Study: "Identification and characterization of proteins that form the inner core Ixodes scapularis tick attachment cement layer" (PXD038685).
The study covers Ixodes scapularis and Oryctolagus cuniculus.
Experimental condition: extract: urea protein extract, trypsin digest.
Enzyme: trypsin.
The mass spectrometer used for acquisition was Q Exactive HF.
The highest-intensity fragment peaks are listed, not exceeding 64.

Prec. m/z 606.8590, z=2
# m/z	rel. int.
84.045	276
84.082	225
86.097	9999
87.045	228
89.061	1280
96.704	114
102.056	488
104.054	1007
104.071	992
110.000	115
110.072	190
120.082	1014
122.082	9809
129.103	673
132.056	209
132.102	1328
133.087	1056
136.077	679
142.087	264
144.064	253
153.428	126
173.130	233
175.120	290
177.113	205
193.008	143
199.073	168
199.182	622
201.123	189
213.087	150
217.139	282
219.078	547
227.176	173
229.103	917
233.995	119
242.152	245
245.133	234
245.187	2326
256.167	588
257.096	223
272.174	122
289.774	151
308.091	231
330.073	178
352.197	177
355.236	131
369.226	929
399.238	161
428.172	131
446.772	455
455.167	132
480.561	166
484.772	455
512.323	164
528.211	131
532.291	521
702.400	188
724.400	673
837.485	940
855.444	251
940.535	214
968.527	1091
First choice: LLERPDLMLL
Est. probability: 0.98
Elemental formula: C55H97N13O15S
Theoretical neutral mass: 1211.6948 Da
Error: +7.1 ppm
Bond coverage: 6 of 9
Observed mass: 1211.703 Da
Peak assignments: L/I immonium (86.097) | y2 (245.187) | y1 (132.102) | b8 (968.527) | M immonium (104.054) | b7 (837.485) | b6 (724.400) | a2 (199.182) | E immonium (102.056) | b8²⁺ (484.772) | int. LM-CO (217.139) | E-H2O immonium (84.045) | int. LM (245.133) | a8 (940.535) | b2 (227.176) | b4 (512.323) | int. LER (399.238) | int. PD (213.087)